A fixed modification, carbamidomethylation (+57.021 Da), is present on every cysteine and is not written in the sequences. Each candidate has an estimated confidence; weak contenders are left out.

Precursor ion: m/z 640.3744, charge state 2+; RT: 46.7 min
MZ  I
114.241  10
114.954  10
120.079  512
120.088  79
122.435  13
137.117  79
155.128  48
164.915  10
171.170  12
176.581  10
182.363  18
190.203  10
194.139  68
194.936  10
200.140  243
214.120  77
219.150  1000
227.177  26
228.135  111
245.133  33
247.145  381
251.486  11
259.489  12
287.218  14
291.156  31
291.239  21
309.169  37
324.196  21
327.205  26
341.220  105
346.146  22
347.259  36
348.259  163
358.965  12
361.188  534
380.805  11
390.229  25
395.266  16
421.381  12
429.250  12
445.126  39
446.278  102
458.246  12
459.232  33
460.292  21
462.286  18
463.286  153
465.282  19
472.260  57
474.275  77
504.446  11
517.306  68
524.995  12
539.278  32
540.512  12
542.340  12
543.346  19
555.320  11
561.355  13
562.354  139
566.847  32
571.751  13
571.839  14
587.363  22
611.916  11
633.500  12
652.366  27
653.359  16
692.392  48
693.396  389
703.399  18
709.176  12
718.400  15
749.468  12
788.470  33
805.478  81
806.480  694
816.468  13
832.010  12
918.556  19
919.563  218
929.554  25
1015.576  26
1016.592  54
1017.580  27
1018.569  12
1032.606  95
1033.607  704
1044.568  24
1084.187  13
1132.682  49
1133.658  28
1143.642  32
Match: FVNILMVDGK[Label:13C(6)15N(2)]K[Label:13C(6)15N(2)], probability 99%
Molecular formula: C46[13C]12H98N10[15N]4O15S; Share of listed intensity explained: 85%; Bond coverage: 10 of 10; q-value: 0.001; Taxon: Escherichia coli; Measured neutral mass: 1278.734 Da; Stretches of unproven order: none
Marked peaks: 120.079: immonium F, 137.117: y1-H2O, 155.128: y1, 194.139: int. GK[Label:13C(6)15N(2)], 200.140: int. NI-CO, 214.120: int. VN, 219.150: a2, 227.177: int. IL, 228.135: int. NI, 245.133: int. LM, 247.145: b2, 291.239: y2, 309.169: int. DGK[Label:13C(6)15N(2)], 327.205: int. VNI, 341.220: int. NIL, 346.146: int. MVD, 348.259: y3, 361.188: b3, 446.278: a4, 459.232: int. LMVD, 460.292: y8(2+), 463.286: y4, 472.260: int. NILM, 474.275: b4, 517.306: y9(2+), 562.354: y5, 566.847: y10(2+), 587.363: b5, 693.396: y6, 718.400: b6, 788.470: y7-H2O, 806.480: y7, 919.563: y8, 1016.592: y9-NH3, 1017.580: y9-NH3 13C, 1018.569: y9-NH3 13C2, 1033.607: y9, 1132.682: y10

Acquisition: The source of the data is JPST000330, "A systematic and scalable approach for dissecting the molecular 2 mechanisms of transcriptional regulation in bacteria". Species of origin: Escherichia coli. Digest: trypsin. Mass spectrometer: LTQ Orbitrap Elite. Fragmentation method: HCD.